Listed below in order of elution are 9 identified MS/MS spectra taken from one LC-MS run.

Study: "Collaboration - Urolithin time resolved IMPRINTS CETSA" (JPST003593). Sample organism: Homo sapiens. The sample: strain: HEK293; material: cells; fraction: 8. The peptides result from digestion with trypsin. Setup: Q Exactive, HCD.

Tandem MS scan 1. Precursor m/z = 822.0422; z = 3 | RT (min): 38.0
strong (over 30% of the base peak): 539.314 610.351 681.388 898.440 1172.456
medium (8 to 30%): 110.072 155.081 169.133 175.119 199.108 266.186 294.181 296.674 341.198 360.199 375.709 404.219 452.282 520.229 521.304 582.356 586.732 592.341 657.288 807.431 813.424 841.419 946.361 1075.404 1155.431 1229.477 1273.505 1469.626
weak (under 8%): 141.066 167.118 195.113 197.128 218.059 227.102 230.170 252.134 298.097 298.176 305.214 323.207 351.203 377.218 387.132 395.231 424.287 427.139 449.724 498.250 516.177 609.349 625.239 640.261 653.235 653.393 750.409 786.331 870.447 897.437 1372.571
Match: (tmtpro)-FSAAC(cam)GPPVTPEC(cam)EHC(cam)GQR - 0.99
Calculated mass: 2463.1054 Da | Bonds covered: 17 of 18 | Residues the ladder does not order: G17-Q18
Peak assignments: y1 = 175.12, y3 = 360.20, y4 = 520.23, y5 = 657.29, y6 = 786.33, y7 = 946.36, y8 = 1075.40, y9 = 1172.46, y9++ = 586.73, y10 = 1273.51, y11 = 1372.57, y12 = 1469.63, b1 = 452.28, b2 = 539.31, b3 = 610.35, b4 = 681.39, b5 = 841.42, b6 = 898.44, y5-NH3 = 640.26, y9-NH3 = 1155.43, b2-H2O = 521.30, b3-H2O = 592.34, a1 = 424.29, a3 = 582.36, a4 = 653.39, a5 = 813.42, a6 = 870.45, internal GP = 155.08, internal PP-CO = 167.12, internal PV-CO = 169.13, internal PP = 195.11, internal PV = 197.13, internal TP = 199.11, internal C(cam)G = 218.06, internal PE = 227.10, internal GPP = 252.13, internal PPV = 294.18, internal HC(cam) = 298.10, internal PVT = 298.18, internal GPPV = 351.20, internal PEC(cam) = 387.13, internal PPVT = 395.23, internal C(cam)EH = 427.14, internal PEC(cam)E = 516.18, internal PEC(cam)EH = 653.24, imm. H = 110.07, intact tag = 305.21

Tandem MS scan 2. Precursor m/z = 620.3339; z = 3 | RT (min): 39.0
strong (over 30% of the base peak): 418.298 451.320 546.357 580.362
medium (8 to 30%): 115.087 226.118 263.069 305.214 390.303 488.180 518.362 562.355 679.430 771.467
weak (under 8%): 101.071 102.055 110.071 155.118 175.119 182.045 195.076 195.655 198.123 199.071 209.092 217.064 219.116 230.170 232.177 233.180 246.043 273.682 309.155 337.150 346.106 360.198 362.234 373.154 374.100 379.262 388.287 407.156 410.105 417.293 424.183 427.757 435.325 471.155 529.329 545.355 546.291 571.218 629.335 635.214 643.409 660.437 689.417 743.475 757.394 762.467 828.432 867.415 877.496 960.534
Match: (tmtpro)-IQPQM(ox)DM(ox)VEK(tmtpro) - 0.99
Calculated mass: 1857.9826 Da | Bonds covered: 7 of 9 | Residues the ladder does not order: M5-M7
Peak assignments: y1 = 451.32, y2 = 580.36, y3 = 679.43, b1 = 418.30, b2 = 546.36, b3 = 643.41, b4 = 771.47, y2-H2O = 562.36, y4-CH4SO = 762.47, y5-CH4SO = 877.50, b2-NH3 = 529.33, a1 = 390.30, a2 = 518.36, a4 = 743.48, internal QP-CO = 198.12, internal QP = 226.12, internal M(ox)D = 263.07, internal PQM(ox) = 373.15, internal M(ox)DM(ox) = 410.11, internal PQM(ox)D = 488.18, internal PQM(ox)DM(ox) = 635.21, imm. Q = 101.07, imm. E = 102.06, intact tag = 305.21

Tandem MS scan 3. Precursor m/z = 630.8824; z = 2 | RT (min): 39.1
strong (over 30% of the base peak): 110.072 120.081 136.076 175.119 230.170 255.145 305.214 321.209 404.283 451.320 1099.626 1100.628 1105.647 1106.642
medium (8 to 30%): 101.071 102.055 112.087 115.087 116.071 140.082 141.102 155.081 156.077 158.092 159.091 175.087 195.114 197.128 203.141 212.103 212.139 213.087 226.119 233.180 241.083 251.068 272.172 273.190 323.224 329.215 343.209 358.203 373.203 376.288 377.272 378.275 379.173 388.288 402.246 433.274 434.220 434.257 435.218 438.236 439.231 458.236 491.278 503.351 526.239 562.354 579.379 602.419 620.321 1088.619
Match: (tmtpro)-VVVQENLR - 0.90
Calculated mass: 1259.7522 Da | Bonds covered: 5 of 7 | Residues the ladder does not order: Q4-E5, N6-L7
Peak assignments: y1 = 175.12, y3 = 402.25, b1 = 404.28, b2 = 503.35, b3 = 602.42, y1-NH3 = 158.09, a1 = 376.29, imm. Q = 101.07, imm. E = 102.06, imm. R-NH3 = 112.09, intact tag = 305.21

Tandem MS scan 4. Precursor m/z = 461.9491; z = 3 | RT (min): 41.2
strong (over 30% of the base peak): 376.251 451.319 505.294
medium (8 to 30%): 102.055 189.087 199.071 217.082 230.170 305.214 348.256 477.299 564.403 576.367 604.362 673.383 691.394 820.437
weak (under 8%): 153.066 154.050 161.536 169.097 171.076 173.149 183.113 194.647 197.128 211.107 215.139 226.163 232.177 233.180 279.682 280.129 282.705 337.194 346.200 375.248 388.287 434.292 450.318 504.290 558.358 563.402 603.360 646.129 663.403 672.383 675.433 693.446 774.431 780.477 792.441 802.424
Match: (tmtpro)-AEVSELK(tmtpro) - 0.99
Calculated mass: 1382.8266 Da | Bonds covered: 6 of 6 | Residues the ladder does not order: none
Peak assignments: y1 = 451.32, y1++ = 226.16, y2 = 564.40, y2++ = 282.71, y3 = 693.45, y4 = 780.48, b1 = 376.25, b2 = 505.29, b3 = 604.36, b4 = 691.39, b5 = 820.44, y1-NH3 = 434.29, y3-H2O = 675.43, b4-H2O = 673.38, b5-H2O = 802.42, a1 = 348.26, a2 = 477.30, a3 = 576.37, a4 = 663.40, a5 = 792.44, internal SE-CO = 189.09, internal SE-H2O = 199.07, internal SE = 217.08, imm. E = 102.06, intact tag = 305.21

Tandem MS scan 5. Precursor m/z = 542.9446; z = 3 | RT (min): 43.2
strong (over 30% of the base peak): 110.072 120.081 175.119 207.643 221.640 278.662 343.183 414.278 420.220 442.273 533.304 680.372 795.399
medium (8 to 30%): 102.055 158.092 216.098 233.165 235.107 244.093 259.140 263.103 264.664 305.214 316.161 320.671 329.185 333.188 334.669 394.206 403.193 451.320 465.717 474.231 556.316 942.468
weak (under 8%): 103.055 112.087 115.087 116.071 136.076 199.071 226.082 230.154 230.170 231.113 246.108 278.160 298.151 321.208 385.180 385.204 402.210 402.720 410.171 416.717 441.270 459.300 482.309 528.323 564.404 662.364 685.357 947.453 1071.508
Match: (tmtpro)-HNEFDFISGTR - 0.99
Calculated mass: 1625.8123 Da | Bonds covered: 9 of 10 | Residues the ladder does not order: G9-T10
Peak assignments: y1 = 175.12, y3 = 333.19, y4 = 420.22, y5 = 533.30, y6 = 680.37, y7 = 795.40, y8 = 942.47, y9 = 1071.51, b1 = 442.27, b1++ = 221.64, b2 = 556.32, b2++ = 278.66, b3 = 685.36, b3++ = 343.18, b4++ = 416.72, b5 = 947.45, b5++ = 474.23, y1-NH3 = 158.09, y2-NH3 = 259.14, y3-NH3 = 316.16, y4-H2O = 402.21, y4-NH3 = 403.19, y6-H2O = 662.36, b3-NH3++ = 334.67, b5-NH3++ = 465.72, a1 = 414.28, a2 = 528.32, internal NE-CO = 216.10, internal NE-H2O = 226.08, internal FD-CO = 235.11, internal NE = 244.09, internal SGT = 246.11, internal FD = 263.10, internal FDF = 410.17, imm. E = 102.06, imm. H = 110.07, imm. R-NH3 = 112.09, imm. F = 120.08, intact tag = 305.21

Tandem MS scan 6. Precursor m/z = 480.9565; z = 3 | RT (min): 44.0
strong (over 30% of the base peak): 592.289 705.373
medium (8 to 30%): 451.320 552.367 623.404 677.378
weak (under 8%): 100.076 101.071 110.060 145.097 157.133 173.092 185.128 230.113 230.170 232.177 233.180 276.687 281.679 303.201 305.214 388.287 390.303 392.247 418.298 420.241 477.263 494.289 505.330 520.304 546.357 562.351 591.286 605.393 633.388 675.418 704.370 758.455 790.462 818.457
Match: (tmtpro)-DGDLIATK(tmtpro) - 0.99
Calculated mass: 1439.8481 Da | Bonds covered: 7 of 7 | Residues the ladder does not order: none
Peak assignments: y1 = 451.32, y2 = 552.37, y2++ = 276.69, y3 = 623.40, b1 = 420.24, b2 = 477.26, b3 = 592.29, b4 = 705.37, b5 = 818.46, y3-H2O = 605.39, y3-H2O++ = 303.20, a1 = 392.25, a4 = 677.38, a5 = 790.46, internal AT-CO = 145.10, internal IA-CO = 157.13, internal AT = 173.09, internal IA = 185.13, intact tag = 305.21

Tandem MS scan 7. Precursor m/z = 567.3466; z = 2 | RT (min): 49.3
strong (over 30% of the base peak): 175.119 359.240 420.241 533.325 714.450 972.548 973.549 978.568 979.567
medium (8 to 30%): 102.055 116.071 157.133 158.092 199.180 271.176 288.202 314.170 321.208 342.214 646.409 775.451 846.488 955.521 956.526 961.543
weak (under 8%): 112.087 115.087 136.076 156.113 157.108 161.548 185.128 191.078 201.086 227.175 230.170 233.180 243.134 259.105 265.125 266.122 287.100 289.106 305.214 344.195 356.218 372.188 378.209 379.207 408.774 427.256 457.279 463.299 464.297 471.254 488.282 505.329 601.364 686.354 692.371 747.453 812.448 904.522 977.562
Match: (tmtpro)-DLLEALR - 0.85; alternatively (tmtpro)-DLIEAIR - 0.10
The sequence fits with Ile and with Leu.
Calculated mass: 1132.6777 Da | Bonds covered: 6 of 6 | Residues the ladder does not order: none
Peak assignments for the leading candidate: y1 = 175.12, y2 = 288.20, y3 = 359.24, y4 = 488.28, y5 = 601.36, y6 = 714.45, b1 = 420.24, b2 = 533.33, b3 = 646.41, b4 = 775.45, b5 = 846.49, y1-H2O = 157.11, y1-NH3 = 158.09, y2-NH3 = 271.18, y3-NH3 = 342.21, y4-NH3 = 471.25, a2 = 505.33, a4 = 747.45, internal AL-CO = 157.13, internal AL = 185.13, internal LL-CO = 199.18, internal EA = 201.09, internal LL = 227.18, internal LE = 243.13, internal LEA = 314.17, internal LLE = 356.22, internal LLEA = 427.26, imm. E = 102.06, imm. R-NH3 = 112.09, intact tag = 305.21

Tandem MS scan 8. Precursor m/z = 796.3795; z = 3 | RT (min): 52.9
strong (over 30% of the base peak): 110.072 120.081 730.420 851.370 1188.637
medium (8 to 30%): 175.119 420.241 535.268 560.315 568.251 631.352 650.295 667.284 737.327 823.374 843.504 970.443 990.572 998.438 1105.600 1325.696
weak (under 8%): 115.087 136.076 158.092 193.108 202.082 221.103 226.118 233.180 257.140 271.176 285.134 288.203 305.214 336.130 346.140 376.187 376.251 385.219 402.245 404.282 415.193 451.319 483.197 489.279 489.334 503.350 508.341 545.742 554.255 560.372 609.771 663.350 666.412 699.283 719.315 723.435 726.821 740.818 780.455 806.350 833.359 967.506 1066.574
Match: (tmtpro)-DDDSNFHM(ox)DFIVAASNLR - 0.99
Calculated mass: 2386.1184 Da | Bonds covered: 17 of 17 | Residues the ladder does not order: none
Peak assignments: y1 = 175.12, y2 = 288.20, y3 = 402.25, y4 = 489.28, y5 = 560.32, y6 = 631.35, y7 = 730.42, y8 = 843.50, y9 = 990.57, y10 = 1105.60, b1 = 420.24, b2 = 535.27, b3 = 650.30, b4 = 737.33, b5 = 851.37, b6 = 998.44, b7++ = 568.25, b9++ = 699.28, y1-NH3 = 158.09, y2-NH3 = 271.18, y3-NH3 = 385.22, y11-CH4SO = 1188.64, y12-CH4SO = 1325.70, b4-H2O = 719.32, b5-H2O = 833.36, a5 = 823.37, a6 = 970.44, internal SN = 202.08, internal FH-CO = 257.14, internal FH = 285.13, internal DFI = 376.19, imm. H = 110.07, imm. F = 120.08, intact tag = 305.21

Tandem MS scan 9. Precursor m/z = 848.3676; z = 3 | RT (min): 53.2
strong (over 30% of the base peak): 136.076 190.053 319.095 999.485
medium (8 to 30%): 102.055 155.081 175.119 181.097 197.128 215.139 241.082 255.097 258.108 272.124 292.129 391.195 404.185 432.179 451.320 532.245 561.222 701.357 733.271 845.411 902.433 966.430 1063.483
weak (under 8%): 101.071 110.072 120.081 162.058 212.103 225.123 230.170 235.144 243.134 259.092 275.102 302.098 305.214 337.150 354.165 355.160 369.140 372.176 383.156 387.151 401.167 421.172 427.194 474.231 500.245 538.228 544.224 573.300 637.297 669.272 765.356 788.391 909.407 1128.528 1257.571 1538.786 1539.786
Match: (ac)-M(ox)ELEDGVVYQEEPGGSGAVM(ox)SER - 0.99
Calculated mass: 2542.0840 Da | Bonds covered: 13 of 22 | Residues the ladder does not order: D5-G6, V7-E12, G15-S16, G17-A18, S21-E22
Peak assignments: y1 = 175.12, y3 = 391.20, y4 = 538.23, y5 = 637.30, y7 = 765.36, y9 = 909.41, y10 = 966.43, y11 = 1063.48, y11++ = 532.25, b1 = 190.05, b2 = 319.10, b3 = 432.18, b4 = 561.22, b6 = 733.27, y4-CH4SO = 474.23, y5-CH4SO = 573.30, y7-CH4SO = 701.36, y8-CH4SO = 788.39, y9-CH4SO = 845.41, y10-CH4SO = 902.43, y11-CH4SO = 999.49, y11-CH4SO++ = 500.25, y12-CH4SO = 1128.53, y13-CH4SO = 1257.57, b2-CH4SO = 255.10, b6-CH4SO = 669.27, a1 = 162.06, a3 = 404.19, internal PG = 155.08, internal PGG = 212.10, internal EL-CO = 215.14, internal EL-H2O = 225.12, internal EE-H2O = 241.08, internal EL = 243.13, internal QE = 258.11, internal EE = 259.09, internal DGV = 272.12, internal YQ = 292.13, internal EDG = 302.10, internal ELE-H2O = 354.17, internal QEE-H2O = 369.14, internal ELE = 372.18, internal QEE = 387.15, internal EDGV = 401.17, internal YQE = 421.17, internal PGGSGA = 427.19, imm. Q = 101.07, imm. E = 102.06, imm. Y = 136.08